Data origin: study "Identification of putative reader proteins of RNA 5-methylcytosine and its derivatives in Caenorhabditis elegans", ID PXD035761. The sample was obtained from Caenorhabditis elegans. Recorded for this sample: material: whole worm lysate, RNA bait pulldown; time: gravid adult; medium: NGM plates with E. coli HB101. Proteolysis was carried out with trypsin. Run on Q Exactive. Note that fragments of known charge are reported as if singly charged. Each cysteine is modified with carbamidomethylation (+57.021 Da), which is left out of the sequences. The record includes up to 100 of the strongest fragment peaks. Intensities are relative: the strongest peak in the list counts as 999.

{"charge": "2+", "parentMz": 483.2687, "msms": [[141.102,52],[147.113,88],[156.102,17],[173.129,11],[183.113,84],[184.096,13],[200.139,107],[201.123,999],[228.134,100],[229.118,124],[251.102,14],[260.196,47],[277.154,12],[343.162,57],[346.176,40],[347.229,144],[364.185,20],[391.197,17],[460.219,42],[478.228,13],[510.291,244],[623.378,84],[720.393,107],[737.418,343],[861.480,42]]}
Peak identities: 147.113 y1+, 200.139 internal-LN-CO, 201.123 a2+, 228.134 internal-LN, 229.118 b2+, 251.102 internal-YS, 260.196 y2+, 277.154 internal-IY, 343.162 b3+, 346.176 internal-IYS-H2O, 347.229 y3+, 364.185 internal-IYS, 391.197 internal-NIY, 478.228 internal-NIYS, 510.291 y4+, 623.378 y5+, 720.393 y6-NH3+, 737.418 y6+
Likeliest peptide: DLNIYSLK
ID confidence: 0.99
Error: -0.1 ppm; Matched intensity: 91%; Organism: Caenorhabditis elegans; Neutral mass: 964.523 Da; Residues the ladder does not order: D1-L2